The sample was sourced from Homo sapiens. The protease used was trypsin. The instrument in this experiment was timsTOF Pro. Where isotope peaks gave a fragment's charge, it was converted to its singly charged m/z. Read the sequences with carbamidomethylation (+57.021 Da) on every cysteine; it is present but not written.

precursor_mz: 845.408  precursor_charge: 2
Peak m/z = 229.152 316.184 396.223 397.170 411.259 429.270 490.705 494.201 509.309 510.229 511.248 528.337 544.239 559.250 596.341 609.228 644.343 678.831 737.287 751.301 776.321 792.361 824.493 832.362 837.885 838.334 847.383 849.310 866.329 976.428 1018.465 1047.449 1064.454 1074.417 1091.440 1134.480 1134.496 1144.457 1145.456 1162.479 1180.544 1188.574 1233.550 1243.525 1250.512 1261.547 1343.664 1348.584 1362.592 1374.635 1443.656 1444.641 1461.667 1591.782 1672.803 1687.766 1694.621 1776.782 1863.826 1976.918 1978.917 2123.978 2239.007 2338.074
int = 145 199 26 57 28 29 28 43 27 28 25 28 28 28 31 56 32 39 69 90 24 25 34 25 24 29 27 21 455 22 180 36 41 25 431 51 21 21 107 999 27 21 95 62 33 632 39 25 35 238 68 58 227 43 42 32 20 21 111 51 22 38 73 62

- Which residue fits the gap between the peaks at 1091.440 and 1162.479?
  A gap of 71.039 fits alanine (A), residue mass 71.037.

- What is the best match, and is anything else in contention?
  DPSGHDQEPQAVLSPL (high)

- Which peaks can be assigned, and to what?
  1162.479  b11
1261.547  b12
866.329  b8
1091.440  b10
1374.635  b13
1461.667  b14
316.184  y3
229.152  y2
1145.456  b11-NH3
1233.550  a12
737.287  b7
1443.656  b14-H2O
1243.525  b12-H2O
1444.641  b14-NH3
609.228  b6
1134.480  a11
494.201  b5
824.493  y8
596.341  internal PQAVLS
429.270  y4
838.334  a8
411.259  y4-H2O
528.337  y5
509.309  internal PQAVL
396.223  internal PQAV
1074.417  b10-NH3
849.310  b8-NH3
1144.457  b11-H2O

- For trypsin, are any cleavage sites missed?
  Count: 0.

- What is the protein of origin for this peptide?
  Phosphoglucomutase-like protein 5 (PGM5, Q15124), residues 529 to 544.

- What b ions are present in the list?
  b5, b6, b7, b8, b10, b11, b12, b13 and b14.